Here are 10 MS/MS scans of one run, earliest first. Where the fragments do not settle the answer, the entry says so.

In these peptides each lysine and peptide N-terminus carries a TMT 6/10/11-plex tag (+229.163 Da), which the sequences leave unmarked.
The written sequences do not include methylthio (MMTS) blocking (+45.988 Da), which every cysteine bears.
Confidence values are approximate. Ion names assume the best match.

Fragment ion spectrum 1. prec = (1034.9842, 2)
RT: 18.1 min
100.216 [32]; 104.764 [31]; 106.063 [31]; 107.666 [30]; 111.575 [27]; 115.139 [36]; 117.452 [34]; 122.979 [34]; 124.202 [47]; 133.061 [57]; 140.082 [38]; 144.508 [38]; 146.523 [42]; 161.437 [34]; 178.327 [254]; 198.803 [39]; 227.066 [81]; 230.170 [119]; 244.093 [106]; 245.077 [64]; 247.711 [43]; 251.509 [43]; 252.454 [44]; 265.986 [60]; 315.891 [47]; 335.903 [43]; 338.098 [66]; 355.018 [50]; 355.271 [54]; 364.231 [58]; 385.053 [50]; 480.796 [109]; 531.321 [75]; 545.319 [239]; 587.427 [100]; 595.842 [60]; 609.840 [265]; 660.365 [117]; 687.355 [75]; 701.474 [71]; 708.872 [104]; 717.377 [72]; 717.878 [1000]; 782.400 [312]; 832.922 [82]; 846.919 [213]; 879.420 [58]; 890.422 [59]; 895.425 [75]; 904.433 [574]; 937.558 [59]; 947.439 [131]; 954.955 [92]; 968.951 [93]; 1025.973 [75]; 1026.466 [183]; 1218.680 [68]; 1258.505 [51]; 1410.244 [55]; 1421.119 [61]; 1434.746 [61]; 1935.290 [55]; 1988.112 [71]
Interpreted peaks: nothing assigned
Peptide: no confident match

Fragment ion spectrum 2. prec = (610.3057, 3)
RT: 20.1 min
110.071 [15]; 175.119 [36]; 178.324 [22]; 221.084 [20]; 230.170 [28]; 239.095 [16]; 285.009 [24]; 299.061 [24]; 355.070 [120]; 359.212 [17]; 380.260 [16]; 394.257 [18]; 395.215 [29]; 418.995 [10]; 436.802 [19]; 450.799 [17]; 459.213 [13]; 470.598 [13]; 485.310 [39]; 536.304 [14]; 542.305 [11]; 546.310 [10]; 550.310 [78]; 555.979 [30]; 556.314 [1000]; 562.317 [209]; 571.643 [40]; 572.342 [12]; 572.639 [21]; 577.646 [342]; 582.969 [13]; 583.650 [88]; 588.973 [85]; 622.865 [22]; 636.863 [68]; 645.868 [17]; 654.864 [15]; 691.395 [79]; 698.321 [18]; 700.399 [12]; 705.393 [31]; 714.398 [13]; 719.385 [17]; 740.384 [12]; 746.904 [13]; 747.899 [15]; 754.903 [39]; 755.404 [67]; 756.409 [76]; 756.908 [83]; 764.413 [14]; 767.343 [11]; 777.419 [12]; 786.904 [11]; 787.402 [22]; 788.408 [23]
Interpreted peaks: [(175.119, "y(1) +R"), (459.213, "y(3) +HM[Oxidation]"), (359.212, "b(1) +E"), (394.257, "b(3)^2+ +AK"), (450.799, "b(4)^2+ +I"), (395.215, "y(3)-64"), (698.321, "y(6)-64"), (485.310, "b(5)-98^2+"), (572.342, "b(7)-98^2+"), (636.863, "b(8)-98^2+"), (705.393, "b(9)-98^2+"), (577.646, "p-98^3+"), (588.973, "p-64^3+"), (110.071, "immonium H"), (230.170, "intact tag")]
Peptide: EAKIS[Phospho]SSEHM[Oxidation]R
Estimated confidence: 0.55
Other contenders: EAKISSS[Phospho]EHM[Oxidation]R (confidence 0.10); EAKISS[Phospho]SEHM[Oxidation]R (confidence 0.10); none of these (confidence 0.25)
These differ only in where the modification sits.

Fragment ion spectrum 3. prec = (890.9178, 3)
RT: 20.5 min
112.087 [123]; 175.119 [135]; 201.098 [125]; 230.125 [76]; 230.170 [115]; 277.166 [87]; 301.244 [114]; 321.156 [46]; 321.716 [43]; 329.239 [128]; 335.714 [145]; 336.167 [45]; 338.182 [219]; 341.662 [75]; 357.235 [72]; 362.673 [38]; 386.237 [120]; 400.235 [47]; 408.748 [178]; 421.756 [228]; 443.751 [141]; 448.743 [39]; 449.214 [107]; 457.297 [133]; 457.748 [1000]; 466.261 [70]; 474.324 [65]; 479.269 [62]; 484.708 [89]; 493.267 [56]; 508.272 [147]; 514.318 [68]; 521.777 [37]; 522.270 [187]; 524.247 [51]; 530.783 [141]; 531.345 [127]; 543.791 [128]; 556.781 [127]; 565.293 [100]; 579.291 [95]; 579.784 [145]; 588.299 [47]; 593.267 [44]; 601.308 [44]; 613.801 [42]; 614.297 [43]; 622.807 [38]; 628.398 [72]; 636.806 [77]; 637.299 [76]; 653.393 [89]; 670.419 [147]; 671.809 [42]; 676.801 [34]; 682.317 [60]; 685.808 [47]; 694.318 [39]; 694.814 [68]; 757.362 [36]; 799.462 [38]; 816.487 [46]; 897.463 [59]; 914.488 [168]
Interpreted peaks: nothing assigned
Peptide: not identified

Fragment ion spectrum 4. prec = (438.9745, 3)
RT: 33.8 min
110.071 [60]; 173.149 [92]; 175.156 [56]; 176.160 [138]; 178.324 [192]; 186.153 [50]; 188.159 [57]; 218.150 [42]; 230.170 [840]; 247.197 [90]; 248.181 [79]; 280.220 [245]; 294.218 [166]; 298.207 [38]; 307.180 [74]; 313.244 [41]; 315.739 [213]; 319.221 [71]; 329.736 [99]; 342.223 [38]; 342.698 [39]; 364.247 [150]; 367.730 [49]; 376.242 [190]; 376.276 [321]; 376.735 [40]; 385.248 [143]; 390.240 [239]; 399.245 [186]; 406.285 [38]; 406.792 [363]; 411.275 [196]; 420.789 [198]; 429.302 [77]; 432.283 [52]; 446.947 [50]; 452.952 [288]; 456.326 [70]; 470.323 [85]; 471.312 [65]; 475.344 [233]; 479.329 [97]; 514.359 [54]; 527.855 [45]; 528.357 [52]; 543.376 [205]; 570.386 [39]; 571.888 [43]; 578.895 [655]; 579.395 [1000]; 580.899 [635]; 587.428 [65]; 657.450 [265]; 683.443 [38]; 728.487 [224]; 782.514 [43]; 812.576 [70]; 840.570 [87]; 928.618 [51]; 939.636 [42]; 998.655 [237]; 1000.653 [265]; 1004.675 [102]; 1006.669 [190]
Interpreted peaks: nothing assigned
Peptide: no peptide assigned

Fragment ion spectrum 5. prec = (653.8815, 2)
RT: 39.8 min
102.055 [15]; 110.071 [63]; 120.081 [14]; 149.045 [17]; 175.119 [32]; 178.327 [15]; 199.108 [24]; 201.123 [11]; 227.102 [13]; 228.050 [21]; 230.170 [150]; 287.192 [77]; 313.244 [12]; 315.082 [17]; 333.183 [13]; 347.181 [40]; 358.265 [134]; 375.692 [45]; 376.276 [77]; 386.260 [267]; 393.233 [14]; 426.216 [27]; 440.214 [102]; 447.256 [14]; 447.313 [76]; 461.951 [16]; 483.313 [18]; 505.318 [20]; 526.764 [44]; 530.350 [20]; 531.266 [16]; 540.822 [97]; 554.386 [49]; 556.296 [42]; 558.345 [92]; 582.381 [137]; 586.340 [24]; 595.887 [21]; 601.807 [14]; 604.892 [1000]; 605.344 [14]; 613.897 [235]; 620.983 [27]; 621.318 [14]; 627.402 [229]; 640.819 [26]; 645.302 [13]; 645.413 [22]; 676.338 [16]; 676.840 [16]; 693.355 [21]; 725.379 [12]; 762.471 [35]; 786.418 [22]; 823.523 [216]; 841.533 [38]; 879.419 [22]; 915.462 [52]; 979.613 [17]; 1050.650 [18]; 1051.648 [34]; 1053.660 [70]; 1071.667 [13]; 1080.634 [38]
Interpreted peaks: [(376.276, "y(1) +K"), (447.313, "y(2) +A"), (725.379, "y(4) +PT[Phospho]"), (287.192, "b(1) +G"), (386.260, "b(2) +V"), (483.313, "b(3) +P"), (582.381, "b(4) +V"), (530.350, "y(3)-98"), (627.402, "y(4)-98"), (823.523, "y(6)-98"), (762.471, "b(6)-98"), (358.265, "a(2)"), (554.386, "a(4)"), (604.892, "p-98^2+"), (230.170, "intact tag")]
Peptide: GVPVPT[Phospho]AK
Estimated confidence: 0.95
Mods: phosphorylation on T6; Formula: C51[13C]8H102N11[15N]2O17P; Protein: Titin (Ttn, A2ASS6)

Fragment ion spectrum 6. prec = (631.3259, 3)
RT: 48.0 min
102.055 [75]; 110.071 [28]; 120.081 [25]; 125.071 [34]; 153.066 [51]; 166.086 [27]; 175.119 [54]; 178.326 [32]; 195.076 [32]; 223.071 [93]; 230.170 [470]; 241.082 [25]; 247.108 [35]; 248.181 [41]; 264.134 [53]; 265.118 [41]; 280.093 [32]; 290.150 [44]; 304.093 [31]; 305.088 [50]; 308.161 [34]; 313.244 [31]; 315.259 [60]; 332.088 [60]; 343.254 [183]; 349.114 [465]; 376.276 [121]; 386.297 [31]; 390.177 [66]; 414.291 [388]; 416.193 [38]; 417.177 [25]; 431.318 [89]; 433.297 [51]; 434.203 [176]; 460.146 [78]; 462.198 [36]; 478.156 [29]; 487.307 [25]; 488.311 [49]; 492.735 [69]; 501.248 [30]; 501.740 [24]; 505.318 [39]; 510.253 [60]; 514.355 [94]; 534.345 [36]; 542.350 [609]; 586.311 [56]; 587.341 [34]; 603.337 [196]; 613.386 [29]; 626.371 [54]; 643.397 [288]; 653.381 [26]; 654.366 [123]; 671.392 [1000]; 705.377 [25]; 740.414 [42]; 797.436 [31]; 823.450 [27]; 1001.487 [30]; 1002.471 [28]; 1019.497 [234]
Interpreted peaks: nothing assigned
Peptide: none found

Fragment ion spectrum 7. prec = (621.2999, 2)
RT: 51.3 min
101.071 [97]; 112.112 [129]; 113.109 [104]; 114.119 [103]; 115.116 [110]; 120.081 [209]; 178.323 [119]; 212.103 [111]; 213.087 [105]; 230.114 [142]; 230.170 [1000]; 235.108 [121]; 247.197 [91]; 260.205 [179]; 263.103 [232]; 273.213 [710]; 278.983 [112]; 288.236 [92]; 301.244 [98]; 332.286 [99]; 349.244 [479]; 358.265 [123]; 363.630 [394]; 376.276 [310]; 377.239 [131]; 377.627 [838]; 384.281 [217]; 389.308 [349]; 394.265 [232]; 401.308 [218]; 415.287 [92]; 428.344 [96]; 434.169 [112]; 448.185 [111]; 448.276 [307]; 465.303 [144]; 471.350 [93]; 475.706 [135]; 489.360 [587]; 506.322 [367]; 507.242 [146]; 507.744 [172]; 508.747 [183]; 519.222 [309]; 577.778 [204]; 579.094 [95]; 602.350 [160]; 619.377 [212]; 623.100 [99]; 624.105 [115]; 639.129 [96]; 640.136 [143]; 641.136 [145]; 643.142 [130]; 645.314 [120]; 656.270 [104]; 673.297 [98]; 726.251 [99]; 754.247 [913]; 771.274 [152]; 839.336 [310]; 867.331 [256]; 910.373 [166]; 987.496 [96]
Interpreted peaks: nothing assigned
Peptide: unknown

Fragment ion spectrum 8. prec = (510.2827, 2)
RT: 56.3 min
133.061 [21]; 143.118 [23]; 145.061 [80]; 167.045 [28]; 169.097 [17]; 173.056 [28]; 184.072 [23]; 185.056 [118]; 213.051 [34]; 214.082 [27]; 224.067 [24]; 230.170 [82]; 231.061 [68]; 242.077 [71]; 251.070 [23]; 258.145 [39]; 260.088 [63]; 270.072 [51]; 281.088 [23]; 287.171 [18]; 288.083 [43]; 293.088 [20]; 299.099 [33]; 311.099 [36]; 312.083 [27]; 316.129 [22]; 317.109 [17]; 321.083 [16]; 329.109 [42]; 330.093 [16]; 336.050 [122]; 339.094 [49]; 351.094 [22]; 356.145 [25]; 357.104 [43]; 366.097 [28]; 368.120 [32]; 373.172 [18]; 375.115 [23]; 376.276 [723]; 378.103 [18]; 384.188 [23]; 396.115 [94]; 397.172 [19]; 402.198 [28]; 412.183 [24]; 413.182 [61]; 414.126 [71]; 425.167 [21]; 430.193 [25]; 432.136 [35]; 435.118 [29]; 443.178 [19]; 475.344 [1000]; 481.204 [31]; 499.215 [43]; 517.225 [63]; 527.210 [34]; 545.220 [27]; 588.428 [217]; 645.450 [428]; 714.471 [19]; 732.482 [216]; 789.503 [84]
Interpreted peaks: nothing assigned
Peptide: none found

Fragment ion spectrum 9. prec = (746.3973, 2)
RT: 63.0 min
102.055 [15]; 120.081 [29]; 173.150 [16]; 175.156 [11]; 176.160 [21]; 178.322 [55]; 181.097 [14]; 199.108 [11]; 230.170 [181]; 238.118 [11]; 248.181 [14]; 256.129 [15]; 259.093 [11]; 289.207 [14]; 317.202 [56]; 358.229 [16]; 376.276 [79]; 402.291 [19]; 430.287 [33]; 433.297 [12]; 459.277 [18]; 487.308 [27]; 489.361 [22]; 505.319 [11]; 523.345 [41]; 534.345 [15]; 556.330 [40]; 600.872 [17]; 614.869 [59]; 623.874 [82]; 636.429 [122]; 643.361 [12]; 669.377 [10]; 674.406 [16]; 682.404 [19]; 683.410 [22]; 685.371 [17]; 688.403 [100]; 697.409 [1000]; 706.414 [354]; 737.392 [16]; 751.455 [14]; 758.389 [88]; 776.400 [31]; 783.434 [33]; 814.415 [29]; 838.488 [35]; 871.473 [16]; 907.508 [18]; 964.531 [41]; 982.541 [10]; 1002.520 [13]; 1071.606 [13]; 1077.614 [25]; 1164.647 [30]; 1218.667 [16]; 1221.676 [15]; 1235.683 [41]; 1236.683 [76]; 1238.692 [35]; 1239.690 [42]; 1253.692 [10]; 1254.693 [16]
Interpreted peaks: [(523.345, "y(2) +KF"), (636.429, "y(3) +L"), (751.455, "y(4) +D"), (838.488, "y(5) +S"), (317.202, "b(1) +S"), (430.287, "b(2) +L"), (487.308, "b(3) +G"), (907.508, "y(6)-98"), (964.531, "y(7)-98"), (1077.614, "y(8)-98"), (556.330, "b(4)-98"), (643.361, "b(5)-98"), (758.389, "b(6)-98"), (871.473, "b(7)-98"), (614.869, "b(8)-98^2+"), (289.207, "a(1)"), (402.291, "a(2)"), (697.409, "p-98^2+"), (737.392, "p-18^2+"), (120.081, "immonium F"), (230.170, "intact tag")]
Peptide: SLGS[Phospho]SDLKF
Estimated confidence: 0.95
Mods: phosphorylation on S4; Formula: C58[13C]8H109N12[15N]2O22P; Protein: 3-hydroxyisobutyryl-CoA hydrolase, mitochondrial (Hibch, Q8QZS1)

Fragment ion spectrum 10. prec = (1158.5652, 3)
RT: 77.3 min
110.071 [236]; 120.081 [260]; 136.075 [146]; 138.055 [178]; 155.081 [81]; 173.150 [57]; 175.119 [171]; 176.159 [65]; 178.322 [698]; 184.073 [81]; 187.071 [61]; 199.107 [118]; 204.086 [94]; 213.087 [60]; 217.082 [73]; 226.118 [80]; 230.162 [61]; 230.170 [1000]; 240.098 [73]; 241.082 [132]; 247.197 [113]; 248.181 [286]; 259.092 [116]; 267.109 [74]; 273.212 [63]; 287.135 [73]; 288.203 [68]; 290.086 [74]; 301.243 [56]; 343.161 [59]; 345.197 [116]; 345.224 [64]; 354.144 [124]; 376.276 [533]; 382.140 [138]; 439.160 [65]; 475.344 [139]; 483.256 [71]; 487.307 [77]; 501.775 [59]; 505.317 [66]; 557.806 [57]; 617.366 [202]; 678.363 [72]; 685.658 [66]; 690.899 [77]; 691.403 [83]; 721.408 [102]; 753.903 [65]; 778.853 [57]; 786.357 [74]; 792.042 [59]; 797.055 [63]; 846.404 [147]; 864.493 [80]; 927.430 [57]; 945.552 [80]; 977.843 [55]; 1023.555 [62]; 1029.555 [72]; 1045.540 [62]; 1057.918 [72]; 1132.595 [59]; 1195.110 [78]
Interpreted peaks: nothing assigned
Peptide: no reliable match

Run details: The sample was obtained from Mus musculus. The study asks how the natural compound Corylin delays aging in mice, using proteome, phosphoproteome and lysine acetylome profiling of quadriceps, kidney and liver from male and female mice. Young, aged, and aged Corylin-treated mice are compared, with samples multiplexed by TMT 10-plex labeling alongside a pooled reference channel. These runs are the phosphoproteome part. Experimental condition: strain: C57BL/6J; material: quadriceps muscle; extract: TiO2 phosphopeptide enrichment (acetyl-lysine flow-through); sex: male; mixed groups: young, aged, aged + Corylin, pooled reference. Proteolytic enzyme: trypsin. Spectrometer: Orbitrap Fusion Lumos.